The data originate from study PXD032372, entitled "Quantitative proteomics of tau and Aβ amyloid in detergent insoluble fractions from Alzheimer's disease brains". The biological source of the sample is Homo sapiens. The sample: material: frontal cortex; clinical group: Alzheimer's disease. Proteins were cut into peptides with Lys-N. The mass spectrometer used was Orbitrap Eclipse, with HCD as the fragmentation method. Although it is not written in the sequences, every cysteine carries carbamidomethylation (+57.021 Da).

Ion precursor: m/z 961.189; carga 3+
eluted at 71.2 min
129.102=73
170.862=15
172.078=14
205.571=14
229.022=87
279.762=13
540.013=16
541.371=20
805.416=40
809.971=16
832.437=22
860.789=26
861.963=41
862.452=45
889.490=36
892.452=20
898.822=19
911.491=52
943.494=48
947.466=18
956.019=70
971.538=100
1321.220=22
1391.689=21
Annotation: 956.02 = y18 2+; 541.37 = b5; 971.54 = b9; 889.49 = b17 2+
Candidate: KLSVISVEDPPQRTAGVKVETTEDLVA, about even
Observed mass: 2880.545 Da